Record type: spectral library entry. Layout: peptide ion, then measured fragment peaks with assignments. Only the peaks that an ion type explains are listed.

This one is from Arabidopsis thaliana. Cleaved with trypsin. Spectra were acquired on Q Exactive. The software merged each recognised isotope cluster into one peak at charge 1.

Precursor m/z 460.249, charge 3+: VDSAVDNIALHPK
- 565.34; I=100 y5+
- 907.50; I=59 y8+
- 244.16; I=50 y2+
- 322.19; I=44 int. ALH
- 256.09; I=32 int. DSA-H2O
- 381.22; I=29 y3+
- 215.10; I=28 b2+
- 187.11; I=26 a2+
- 274.10; I=19 int. DSA
- 494.31; I=19 y4+
- 792.47; I=18 y7+
- 1006.57; I=17 y9+
- 678.43; I=16 y6+
- 373.17; I=15 b4+
- 355.16; I=14 b4-H2O+
- 185.06; I=12 int. DS-H2O
- 159.08; I=11 int. SA
- 890.47; I=10 y8-NH3+
- 129.10; I=10 y1-H2O+
- 226.15; I=9 y2-H2O+
- 251.15; I=9 int. LH
- 503.79; I=8 y9++
- 587.27; I=8 b6+
- 230.08; I=8 int. DN
- 203.07; I=7 int. DS
- 131.08; I=7 int. SA-CO
- 147.11; I=6 y1+
- 235.12; I=5 int. HP
- 435.27; I=5 int. IALH
- 284.12; I=4 b3-H2O+
- 329.14; I=4 int. VDN
- 363.21; I=4 y3-H2O+
- 414.20; I=4 int. DNIA
- 640.33; I=4 y12++
- 582.82; I=3 y11++
- 345.18; I=3 a4+
- 258.14; I=3 int. SAV
- 302.13; I=3 b3+
- 454.25; I=3 y8++
- 472.24; I=2 b5+
Confidence: 99%

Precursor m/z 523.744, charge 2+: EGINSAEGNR
- 747.34; I=100 y7+
- 633.29; I=56 y6+
- 346.18; I=35 y3+
- 546.27; I=22 y5+
- 730.32; I=15 y7-NH3+
- 475.23; I=11 y4+
Confidence: 99%